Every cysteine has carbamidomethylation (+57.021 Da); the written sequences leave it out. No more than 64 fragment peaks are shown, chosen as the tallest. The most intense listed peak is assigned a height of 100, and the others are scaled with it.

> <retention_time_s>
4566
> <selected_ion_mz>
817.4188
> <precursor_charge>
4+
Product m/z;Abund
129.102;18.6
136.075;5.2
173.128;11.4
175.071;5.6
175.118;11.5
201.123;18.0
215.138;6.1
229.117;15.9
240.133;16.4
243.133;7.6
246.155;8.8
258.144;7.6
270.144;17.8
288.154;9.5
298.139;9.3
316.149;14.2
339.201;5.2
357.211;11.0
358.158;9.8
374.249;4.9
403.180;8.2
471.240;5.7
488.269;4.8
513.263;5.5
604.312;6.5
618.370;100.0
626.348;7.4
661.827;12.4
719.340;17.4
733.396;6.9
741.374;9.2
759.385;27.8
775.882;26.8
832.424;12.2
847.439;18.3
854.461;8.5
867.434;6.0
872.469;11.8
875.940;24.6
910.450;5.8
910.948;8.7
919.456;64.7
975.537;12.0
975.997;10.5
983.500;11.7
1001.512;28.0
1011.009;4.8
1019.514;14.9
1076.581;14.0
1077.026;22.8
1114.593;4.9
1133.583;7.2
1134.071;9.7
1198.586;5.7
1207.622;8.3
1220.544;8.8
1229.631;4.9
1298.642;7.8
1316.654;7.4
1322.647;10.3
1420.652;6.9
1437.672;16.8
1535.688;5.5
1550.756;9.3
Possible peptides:
* EKVSSIDLEIDSLSSLLDDMTKNDPFKAR	almost certain
Modified residues: none
Formula: C140H232N36O51S
Matched intensity: 93%
Cleavages seen: 23 of 28
Taxon: Homo sapiens
Measured neutral mass: 3265.646 Da
Order taken from the database: E1-K2, S4-D7, P25-F26
Peak labels: y5 (618.370) | y16^2+ (919.456) | b9 (1001.512) | b7 (759.385) | y13^2+ (775.882) | y15^2+ (875.940) | y19^2+ (1077.026) | y7 (847.439) | internal SI (201.123) | internal SSI-18 (270.144) | y12^2+ (719.340) | y12 (1437.672) | b2-18 (240.133) | internal ID (229.117) | y18^2+ (1019.514) | internal SID (316.149) | y9 (1076.581) | y11^2+ (661.827) | y14^2+ (832.424) | y8 (975.537) | b8 (872.469) | b9-18 (983.500) | y1 (175.118) | internal SI-28 (173.128) | b3 (357.211) | y17^2+ (975.997) | y11 (1322.647) | internal DLE (358.158) | internal SSI (288.154) | internal SID-18 (298.139) | y13 (1550.756) | b7-18 (741.374) | y2 (246.155) | y16-17^2+ (910.948) | b8-18 (854.461) | y10 (1207.622) | internal SSID (403.180) | b12-18 (1298.642) | internal LE (243.133) | b2 (258.144) | b6-18 (626.348) | b12 (1316.654) | y6 (733.396) | y12-17 (1420.652) | y10^2+ (604.312) | internal LE-28 (215.138) | y15-17^2+ (867.434) | y16-18^2+ (910.450) | internal IDLE (471.240) | internal SS (175.071) | b5-18 (513.263) | b3-18 (339.201) | b10 (1114.593) | y3 (374.249) | b11 (1229.631) | y8^2+ (488.269) | y18-17^2+ (1011.009)

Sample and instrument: Biological source: Homo sapiens. The sample: clinical group: histologically normal; time: fetal; material: testis; extract: basic reversed-phase peptide fractionation; method: basic reversed-phase fractionation, LTQ Orbitrap Elite; fraction: 14. Enzyme used for proteolysis: trypsin. Fragmentation was done with HCD.